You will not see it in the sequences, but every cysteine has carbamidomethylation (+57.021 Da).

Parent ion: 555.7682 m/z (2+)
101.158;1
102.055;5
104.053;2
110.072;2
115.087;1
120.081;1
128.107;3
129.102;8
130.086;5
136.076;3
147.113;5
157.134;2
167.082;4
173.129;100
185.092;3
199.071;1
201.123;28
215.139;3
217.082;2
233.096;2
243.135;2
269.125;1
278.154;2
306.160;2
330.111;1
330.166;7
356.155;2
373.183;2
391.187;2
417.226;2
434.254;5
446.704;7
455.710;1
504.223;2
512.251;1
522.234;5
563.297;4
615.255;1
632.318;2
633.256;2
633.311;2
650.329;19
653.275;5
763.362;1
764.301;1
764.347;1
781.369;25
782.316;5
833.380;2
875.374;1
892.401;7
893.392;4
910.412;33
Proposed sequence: SLEMSERMK (confidence 99%)
Modifications: none; Monoisotopic mass: 1109.5209 Da; Matched intensity: 85%; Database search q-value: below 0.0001; Neutral mass: 1109.522 Da
Labelled peaks: 147.113: y1 +K; 278.154: y2 +M; 434.254: y3 +R; 563.297: y4 +E; 650.329: y5 +S; 781.369: y6 +M; 391.187: y6 2+; 910.412: y7 +E; 455.710: y7 2+; 512.251: y8 2+ +L; 201.123: b2 +SL; 330.166: b3 +E; 833.380: b7; 129.102: y1-H2O; 130.086: y1-NH3; 417.226: y3-NH3; 632.318: y5-H2O; 763.362: y6-H2O; 764.347: y6-NH3; 892.401: y7-H2O; 893.392: y7-NH3; 446.704: y7-H2O 2+; 173.129: a2; 199.071: internal SE-H2O; 215.139: internal LE-CO; 217.082: internal SE; 243.135: internal LE; 373.183: internal SER; 504.223: internal MSER; 102.055: E immonium; 104.053: M immonium

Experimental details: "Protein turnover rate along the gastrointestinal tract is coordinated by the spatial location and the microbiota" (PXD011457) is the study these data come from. The sample under study is from Mus musculus. Recorded for this sample: fraction: SAX fraction pH 11. enzyme=trypsin. Fragmentation was done with HCD.